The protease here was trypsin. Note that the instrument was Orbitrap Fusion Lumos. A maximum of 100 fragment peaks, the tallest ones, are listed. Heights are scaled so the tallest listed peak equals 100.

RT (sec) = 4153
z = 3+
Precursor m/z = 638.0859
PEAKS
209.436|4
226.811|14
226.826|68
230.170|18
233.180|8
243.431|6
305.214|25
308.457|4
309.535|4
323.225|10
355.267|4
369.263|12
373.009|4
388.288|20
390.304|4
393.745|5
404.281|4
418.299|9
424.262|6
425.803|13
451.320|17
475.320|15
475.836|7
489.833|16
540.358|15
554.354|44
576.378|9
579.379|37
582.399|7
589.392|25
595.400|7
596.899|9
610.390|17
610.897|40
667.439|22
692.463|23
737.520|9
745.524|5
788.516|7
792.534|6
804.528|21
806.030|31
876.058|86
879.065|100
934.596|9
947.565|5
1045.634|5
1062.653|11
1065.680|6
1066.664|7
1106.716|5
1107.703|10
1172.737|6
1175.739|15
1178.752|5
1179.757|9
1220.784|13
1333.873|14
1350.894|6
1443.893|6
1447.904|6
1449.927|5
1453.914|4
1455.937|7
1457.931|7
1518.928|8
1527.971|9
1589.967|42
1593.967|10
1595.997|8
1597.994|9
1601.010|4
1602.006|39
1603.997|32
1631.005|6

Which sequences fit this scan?
[TMTpro]-K[TMTpro]IQELLK[TMTpro]Q
Assignment confidence: secure, 99%
Runners-up: n/a

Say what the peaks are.
554.354 -> b4++, 610.897 -> b5++, 579.379 -> y2, 305.214 -> intact tag, 692.463 -> y3, 667.439 -> b6++, 489.833 -> b3++, 1175.739 -> y7, 1333.873 -> b6, 1220.784 -> b5, 425.803 -> b2++, 369.263 -> b1++, 1062.653 -> y6, 1107.703 -> b4, 934.596 -> y5, 737.520 -> b1, 788.516 -> y4-NH3, 1045.634 -> y6-NH3

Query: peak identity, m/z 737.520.
m/z 737.520 is labelled b1, which refers to the first residue (K), charge 1+.

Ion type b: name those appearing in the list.
b1, b2, b3, b4, b5 and b6.

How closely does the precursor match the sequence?
theoretical_mz=638.0852; error=+1.0 ppm.